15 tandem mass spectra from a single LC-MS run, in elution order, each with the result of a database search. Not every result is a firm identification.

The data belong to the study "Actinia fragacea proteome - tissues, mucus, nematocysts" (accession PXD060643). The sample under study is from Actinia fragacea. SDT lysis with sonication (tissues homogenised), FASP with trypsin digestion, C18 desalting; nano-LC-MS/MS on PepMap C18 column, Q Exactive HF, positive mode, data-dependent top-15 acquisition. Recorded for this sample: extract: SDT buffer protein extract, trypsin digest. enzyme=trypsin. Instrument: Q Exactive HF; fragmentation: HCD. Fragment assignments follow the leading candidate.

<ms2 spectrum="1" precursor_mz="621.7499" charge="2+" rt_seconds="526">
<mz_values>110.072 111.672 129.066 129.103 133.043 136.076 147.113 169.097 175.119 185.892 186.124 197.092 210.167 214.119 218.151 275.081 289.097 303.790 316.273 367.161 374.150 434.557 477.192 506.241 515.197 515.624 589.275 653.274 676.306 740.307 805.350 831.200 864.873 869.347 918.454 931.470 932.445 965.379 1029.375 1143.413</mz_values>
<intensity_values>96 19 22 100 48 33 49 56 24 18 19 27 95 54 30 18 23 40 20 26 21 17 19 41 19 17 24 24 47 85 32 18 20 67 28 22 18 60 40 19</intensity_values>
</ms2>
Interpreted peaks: no ion series assigned
Best match: none found
Precursor neutral mass: 1241.485 Da

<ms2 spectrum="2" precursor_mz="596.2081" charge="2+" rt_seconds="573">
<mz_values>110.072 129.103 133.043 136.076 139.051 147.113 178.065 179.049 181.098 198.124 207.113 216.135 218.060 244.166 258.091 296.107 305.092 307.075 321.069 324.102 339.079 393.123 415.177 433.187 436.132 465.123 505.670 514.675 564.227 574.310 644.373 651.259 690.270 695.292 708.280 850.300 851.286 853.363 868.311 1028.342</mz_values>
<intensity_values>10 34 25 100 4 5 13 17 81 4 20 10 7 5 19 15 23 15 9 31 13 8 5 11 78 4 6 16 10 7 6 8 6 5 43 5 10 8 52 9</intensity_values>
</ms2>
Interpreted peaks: no ion series assigned
Best match: no reliable match
Precursor neutral mass: 1190.402 Da

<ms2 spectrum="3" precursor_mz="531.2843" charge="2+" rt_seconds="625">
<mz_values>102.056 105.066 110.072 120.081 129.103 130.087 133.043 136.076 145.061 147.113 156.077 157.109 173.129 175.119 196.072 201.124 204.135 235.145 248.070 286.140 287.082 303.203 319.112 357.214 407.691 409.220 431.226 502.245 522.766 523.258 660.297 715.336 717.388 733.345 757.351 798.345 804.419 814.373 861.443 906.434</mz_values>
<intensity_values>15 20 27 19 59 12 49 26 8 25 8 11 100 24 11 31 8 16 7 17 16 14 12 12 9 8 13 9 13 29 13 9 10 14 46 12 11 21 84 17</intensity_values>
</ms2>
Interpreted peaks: y1 +K = 147.113, y6 = 717.388, y7 +S = 804.419, y8 +G = 861.443, y8^2 = 431.226, b2 +SI = 201.124, y1-18 = 129.103, y1-17 = 130.087, a2 = 173.129, parent-17^2 = 522.766, immonium E = 102.056
Best match: SIGSGDEIRK - fair, 80%; alternatively something else - speculative, 20%
Precursor neutral mass: 1060.554 Da

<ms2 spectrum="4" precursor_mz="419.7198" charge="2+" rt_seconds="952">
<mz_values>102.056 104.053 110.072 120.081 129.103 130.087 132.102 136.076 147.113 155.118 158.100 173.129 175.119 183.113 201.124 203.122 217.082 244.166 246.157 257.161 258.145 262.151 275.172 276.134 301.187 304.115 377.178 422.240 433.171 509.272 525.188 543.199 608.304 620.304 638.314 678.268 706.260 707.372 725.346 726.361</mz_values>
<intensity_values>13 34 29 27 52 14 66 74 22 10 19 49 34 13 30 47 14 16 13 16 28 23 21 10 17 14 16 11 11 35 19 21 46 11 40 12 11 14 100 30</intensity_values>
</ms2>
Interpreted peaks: y1 +K = 147.113, y2 +Q = 275.172, y3 +F = 422.240, y4 +S = 509.272, y5 +E = 638.314, y6 +S = 725.346, b2 +LS = 201.124, y1-18 = 129.103, y1-17 = 130.087, y2-18 = 257.161, y2-17 = 258.145, y5-18 = 620.304, b2-18 = 183.113, a2 = 173.129, int. SES = 304.115, immonium E = 102.056, immonium F = 120.081
Best match: LSESFQK - firm, 98%
Formula: C37H59N9O13; Matched intensity: 46%; Precursor neutral mass: 837.425 Da; Residues whose order the peaks leave open: none

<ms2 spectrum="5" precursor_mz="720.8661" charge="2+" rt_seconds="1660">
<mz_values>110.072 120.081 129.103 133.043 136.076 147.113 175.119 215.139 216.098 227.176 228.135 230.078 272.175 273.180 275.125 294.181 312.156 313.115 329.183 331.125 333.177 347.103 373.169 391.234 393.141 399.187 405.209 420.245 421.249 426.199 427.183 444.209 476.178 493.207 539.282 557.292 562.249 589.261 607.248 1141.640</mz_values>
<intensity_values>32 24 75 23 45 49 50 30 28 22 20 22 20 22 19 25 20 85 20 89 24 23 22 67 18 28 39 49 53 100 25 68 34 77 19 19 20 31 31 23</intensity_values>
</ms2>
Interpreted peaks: y1 +K = 147.113, y2 +F = 294.181, y1-18 = 129.103, immonium F = 120.081
Best match: KGSLTDDETVTFK - tentative, 55%; alternatively something else - tentative, 45%
Precursor neutral mass: 1439.718 Da

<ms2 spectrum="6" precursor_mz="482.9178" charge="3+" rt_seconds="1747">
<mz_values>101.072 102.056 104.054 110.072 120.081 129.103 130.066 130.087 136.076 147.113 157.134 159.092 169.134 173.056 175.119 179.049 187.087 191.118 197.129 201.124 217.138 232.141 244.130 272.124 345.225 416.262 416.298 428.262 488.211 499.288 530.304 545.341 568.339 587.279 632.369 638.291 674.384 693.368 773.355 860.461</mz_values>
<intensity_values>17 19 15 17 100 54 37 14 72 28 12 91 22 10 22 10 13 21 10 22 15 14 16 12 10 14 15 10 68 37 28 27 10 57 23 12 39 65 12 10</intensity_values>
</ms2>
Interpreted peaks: y1 +K = 147.113, y3 +LR = 416.298, y4 +E = 545.341, y5 +E = 674.384, y6 +W = 860.461, b4 = 488.211, b5 +V = 587.279, b6 +W = 773.355, y1-18 = 129.103, y1-17 = 130.087, immonium E = 102.056, immonium W = 159.092
Best match: TRDDVWEELRK - firm, 98%
Formula: C62H99N19O21; Matched intensity: 39%; Precursor neutral mass: 1445.732 Da; Residues whose order the peaks leave open: T1-D4, L9-R10

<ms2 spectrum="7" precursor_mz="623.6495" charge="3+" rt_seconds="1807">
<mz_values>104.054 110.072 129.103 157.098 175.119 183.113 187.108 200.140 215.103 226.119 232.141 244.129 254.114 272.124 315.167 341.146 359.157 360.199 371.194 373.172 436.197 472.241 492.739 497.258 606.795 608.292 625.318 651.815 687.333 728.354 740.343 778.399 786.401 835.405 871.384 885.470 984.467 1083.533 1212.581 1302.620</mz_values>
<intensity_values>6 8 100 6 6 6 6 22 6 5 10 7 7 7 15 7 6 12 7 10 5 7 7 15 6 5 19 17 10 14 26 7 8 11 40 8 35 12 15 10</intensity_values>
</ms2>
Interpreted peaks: y1 +R = 175.119, y2 +G = 232.141, y3 +Q = 360.199, y4 +H = 497.258, y5 +Q = 625.318, y6 +D = 740.343, y7 +M = 871.384, y7^2 = 436.197, y8 +L = 984.467, y8^2 = 492.739, y9 +V = 1083.533, y10 +E = 1212.581, y10^2 = 606.795, y13^2 +SGV = 728.354, y15^2 +DV = 835.405, b2 +AK = 200.140, b3 +D = 315.167, b8 = 786.401, b9 +V = 885.470, y5-17 = 608.292, b2-17 = 183.113, int. GV-28 = 129.103, int. GV = 157.098, int. VS = 187.108, int. DV = 215.103, int. KD = 244.129, int. DVSG = 359.157, int. SGVE = 373.172, immonium M = 104.054, immonium H = 110.072
Best match: AKDVSGVEVLMDQHQGR - firm, 99%
Formula: C77H129N25O27S; Matched intensity: 84%; Precursor neutral mass: 1867.927 Da; Residues whose order the peaks leave open: A1-K2, S5-V7

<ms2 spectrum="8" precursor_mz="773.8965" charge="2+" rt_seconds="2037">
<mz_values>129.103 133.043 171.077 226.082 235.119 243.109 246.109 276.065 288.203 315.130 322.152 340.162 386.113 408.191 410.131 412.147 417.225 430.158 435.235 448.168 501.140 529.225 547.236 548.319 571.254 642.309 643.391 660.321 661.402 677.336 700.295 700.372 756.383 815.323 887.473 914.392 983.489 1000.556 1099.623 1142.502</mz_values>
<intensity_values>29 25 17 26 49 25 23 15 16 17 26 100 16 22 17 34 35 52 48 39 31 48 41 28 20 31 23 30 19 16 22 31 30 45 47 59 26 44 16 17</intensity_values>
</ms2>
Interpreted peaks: no ion series assigned
Best match: not identified
Precursor neutral mass: 1545.778 Da

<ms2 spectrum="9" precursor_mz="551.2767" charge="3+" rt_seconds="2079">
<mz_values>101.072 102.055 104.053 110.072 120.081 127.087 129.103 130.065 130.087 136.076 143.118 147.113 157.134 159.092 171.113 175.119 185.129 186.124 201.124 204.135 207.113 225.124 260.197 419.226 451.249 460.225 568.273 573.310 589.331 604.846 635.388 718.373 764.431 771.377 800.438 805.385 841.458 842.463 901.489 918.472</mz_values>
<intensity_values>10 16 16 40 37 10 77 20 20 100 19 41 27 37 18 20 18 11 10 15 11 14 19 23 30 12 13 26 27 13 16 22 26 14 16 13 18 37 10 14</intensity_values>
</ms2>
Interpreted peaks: y1 +K = 147.113, y2 +G = 204.135, y4 +SQ = 419.226, y6 +GI = 589.331, y7 +E = 718.373, b6 = 771.377, y1-18 = 129.103, y1-17 = 130.087, y2-18 = 186.124, b5-17 = 568.273, immonium Q = 101.072, immonium E = 102.055, immonium Y = 136.076, immonium W = 159.092
Best match: KVDQNWYEGISQGK - good, 90%
Formula: C73H110N20O24; Matched intensity: 46%; Precursor neutral mass: 1650.808 Da; Residues whose order the peaks leave open: K1-W6, G9-I10, S11-Q12

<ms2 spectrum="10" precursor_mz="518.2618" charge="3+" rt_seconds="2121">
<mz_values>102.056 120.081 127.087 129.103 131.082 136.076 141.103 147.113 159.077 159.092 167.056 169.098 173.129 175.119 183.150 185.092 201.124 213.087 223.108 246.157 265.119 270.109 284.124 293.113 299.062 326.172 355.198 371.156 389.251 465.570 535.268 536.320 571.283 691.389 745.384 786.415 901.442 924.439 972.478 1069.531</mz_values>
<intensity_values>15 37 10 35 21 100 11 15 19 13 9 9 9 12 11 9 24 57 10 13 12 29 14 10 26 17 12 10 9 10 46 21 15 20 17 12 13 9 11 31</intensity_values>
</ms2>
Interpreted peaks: no ion series assigned
Best match: no reliable match
Precursor neutral mass: 1551.764 Da

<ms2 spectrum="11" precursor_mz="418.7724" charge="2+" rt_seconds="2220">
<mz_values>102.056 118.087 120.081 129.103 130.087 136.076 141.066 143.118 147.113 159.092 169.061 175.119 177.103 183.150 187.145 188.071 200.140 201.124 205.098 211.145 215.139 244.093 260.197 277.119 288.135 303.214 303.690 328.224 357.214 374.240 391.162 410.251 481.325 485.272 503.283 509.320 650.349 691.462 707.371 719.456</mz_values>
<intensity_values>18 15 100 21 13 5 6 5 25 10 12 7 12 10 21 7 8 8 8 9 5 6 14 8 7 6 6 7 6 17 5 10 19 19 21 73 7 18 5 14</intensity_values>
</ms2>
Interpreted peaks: no ion series assigned
Best match: not identified
Precursor neutral mass: 835.530 Da

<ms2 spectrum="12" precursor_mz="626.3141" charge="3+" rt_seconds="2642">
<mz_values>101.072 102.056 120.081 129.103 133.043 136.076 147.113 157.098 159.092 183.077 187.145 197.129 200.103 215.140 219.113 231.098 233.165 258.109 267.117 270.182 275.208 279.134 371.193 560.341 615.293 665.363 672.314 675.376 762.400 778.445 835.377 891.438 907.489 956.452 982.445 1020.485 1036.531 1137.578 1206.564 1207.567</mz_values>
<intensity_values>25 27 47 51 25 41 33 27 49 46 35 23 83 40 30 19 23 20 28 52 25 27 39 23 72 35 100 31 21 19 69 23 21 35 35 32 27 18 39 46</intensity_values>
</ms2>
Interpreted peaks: no ion series assigned
Best match: none found
Precursor neutral mass: 1875.920 Da

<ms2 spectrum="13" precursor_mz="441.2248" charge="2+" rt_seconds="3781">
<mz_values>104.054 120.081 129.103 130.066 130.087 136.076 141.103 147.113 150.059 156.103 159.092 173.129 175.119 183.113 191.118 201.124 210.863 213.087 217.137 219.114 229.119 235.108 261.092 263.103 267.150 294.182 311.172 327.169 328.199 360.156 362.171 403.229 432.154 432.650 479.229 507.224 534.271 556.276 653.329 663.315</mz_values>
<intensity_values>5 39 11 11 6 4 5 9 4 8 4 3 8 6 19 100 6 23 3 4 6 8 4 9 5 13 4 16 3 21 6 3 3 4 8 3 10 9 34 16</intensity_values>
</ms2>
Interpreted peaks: no ion series assigned
Best match: none found
Precursor neutral mass: 880.435 Da

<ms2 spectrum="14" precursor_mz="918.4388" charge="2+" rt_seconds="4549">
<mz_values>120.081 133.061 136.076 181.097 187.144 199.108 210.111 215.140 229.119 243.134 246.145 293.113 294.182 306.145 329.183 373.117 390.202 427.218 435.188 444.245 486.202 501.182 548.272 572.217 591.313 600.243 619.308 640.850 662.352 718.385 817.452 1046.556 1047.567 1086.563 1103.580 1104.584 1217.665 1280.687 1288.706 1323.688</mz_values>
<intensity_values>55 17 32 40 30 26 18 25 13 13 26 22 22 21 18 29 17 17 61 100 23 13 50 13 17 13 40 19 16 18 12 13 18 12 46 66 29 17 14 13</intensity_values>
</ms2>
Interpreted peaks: no ion series assigned
Best match: unknown
Precursor neutral mass: 1834.863 Da

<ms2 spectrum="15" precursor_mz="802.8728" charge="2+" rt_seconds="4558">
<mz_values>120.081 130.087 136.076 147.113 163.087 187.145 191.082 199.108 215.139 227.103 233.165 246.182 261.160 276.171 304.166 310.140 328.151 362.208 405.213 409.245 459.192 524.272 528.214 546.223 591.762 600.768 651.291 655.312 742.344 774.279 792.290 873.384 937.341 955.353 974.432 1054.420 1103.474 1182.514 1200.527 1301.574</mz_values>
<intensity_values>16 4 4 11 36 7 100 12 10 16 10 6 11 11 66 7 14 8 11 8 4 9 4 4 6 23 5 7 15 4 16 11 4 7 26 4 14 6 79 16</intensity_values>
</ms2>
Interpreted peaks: no ion series assigned
Best match: unidentified
Precursor neutral mass: 1603.731 Da